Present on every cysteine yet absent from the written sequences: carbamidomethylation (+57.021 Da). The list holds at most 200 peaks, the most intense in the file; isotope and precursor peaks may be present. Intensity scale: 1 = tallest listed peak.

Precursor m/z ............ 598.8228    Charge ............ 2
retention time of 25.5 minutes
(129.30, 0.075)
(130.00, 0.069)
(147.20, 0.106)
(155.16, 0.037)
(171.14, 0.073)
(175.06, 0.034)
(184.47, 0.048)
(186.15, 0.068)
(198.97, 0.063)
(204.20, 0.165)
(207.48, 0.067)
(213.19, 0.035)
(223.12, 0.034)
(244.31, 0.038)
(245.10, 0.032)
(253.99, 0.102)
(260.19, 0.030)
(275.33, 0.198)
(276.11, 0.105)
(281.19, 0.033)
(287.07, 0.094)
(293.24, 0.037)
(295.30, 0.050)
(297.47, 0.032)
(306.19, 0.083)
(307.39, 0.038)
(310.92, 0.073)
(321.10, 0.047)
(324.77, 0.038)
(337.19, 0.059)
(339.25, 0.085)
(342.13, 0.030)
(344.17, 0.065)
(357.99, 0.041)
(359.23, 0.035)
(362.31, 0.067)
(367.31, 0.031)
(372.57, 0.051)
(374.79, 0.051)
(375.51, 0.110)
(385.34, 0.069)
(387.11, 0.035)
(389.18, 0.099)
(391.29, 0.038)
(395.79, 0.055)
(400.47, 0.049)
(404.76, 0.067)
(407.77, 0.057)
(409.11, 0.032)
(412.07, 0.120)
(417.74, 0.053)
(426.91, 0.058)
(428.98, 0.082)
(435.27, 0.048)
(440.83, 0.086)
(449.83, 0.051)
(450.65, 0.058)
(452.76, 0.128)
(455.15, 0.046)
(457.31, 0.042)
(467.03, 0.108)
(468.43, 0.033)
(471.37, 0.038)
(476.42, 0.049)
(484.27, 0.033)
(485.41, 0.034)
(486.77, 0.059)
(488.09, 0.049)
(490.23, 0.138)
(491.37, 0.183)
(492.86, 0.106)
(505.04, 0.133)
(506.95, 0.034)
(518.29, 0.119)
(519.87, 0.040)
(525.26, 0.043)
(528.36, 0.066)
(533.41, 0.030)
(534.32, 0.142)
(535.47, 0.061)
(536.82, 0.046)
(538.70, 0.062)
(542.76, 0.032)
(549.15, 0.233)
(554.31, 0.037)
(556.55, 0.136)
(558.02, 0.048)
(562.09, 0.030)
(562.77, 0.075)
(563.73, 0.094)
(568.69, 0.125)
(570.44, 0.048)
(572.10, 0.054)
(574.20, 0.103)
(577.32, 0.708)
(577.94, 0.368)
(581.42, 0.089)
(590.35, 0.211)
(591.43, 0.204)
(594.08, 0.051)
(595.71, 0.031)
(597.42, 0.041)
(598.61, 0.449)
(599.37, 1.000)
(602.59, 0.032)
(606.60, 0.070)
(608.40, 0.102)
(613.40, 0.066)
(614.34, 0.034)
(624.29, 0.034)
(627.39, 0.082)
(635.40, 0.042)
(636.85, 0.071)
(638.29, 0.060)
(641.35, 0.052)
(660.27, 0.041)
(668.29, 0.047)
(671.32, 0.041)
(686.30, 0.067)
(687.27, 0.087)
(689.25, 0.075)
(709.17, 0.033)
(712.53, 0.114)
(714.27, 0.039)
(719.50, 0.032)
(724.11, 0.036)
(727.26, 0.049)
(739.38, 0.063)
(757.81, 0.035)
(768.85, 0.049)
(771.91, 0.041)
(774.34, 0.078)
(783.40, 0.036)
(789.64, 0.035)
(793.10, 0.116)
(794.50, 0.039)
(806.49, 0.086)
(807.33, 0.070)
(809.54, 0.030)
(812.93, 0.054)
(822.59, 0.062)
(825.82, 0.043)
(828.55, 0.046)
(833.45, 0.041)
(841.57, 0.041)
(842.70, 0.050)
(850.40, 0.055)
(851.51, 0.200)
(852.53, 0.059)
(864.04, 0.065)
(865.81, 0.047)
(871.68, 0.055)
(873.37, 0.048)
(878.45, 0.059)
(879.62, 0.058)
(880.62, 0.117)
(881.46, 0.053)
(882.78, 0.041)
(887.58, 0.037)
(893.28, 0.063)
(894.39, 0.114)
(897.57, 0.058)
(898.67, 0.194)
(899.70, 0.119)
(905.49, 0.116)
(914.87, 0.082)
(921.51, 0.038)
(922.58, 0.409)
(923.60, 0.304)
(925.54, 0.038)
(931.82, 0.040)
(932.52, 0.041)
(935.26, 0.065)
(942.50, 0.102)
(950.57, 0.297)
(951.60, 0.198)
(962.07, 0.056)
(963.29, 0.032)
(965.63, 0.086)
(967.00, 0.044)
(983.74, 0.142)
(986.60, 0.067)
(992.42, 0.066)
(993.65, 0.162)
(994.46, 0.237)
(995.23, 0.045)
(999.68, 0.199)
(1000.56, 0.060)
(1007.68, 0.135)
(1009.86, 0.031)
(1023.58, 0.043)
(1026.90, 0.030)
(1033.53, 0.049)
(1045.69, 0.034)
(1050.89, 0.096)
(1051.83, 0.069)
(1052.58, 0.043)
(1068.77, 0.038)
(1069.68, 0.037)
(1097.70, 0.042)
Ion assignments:
- 147.20: y1+ +K
- 204.20: y2+ +G
- 275.33: y3+ +A
- 556.55: y6+ +PLA
- 712.53: y7+ +R
- 841.57: y8+ +E
- 898.67: y9+ +G
- 999.68: y10+ +T
- 549.15: y11++ +P
- 485.41: b5+
- 641.35: b6+ +R
- 851.51: b8+ +PL
- 922.58: b9+ +A
- 993.65: b10+ +A
- 880.62: y9-H2O+
- 281.19: b3-H2O+
- 457.31: a5+
- 852.53: b8+ M+1
- 881.46: y9-H2O+ M+1
- 899.70: y9+ M+1
- 923.60: b9+ M+1
- 1000.56: y10+ M+1
Sequence: [+43.0058]-GPTGERPLAAGK
Chance of being right: 85%
Other candidates: another sequence or form (15%)
Modified residues: carbamylation on the N-terminus; Molecular formula: C50H85N17O17; Precursor mass error: +0.1 ppm; Source protein: Myosin light chain kinase 2, skeletal/cardiac muscle (MYLK2, Q9H1R3); Protein's organism: Homo sapiens

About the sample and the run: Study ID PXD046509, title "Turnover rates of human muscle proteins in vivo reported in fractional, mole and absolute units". The biological source of the sample is Homo sapiens. Muscle homogenised in Triton buffer, soluble fraction FASP trypsin digested, spiked with yeast ADH1; nanoLC C18 90 min gradient, data-dependent HCD MS/MS on Orbitrap Fusion. Sample details: material: vastus lateralis muscle; clinical group: healthy, physically active; treatment: daily deuterium oxide (D2O) intake; time: day 8 of D2O intake. Proteins were subjected to digestion with trypsin. The fragmentation method was HCD, and the measurements were made on Q Exactive HF. Fragment m/z values are accurate only to about 0.5.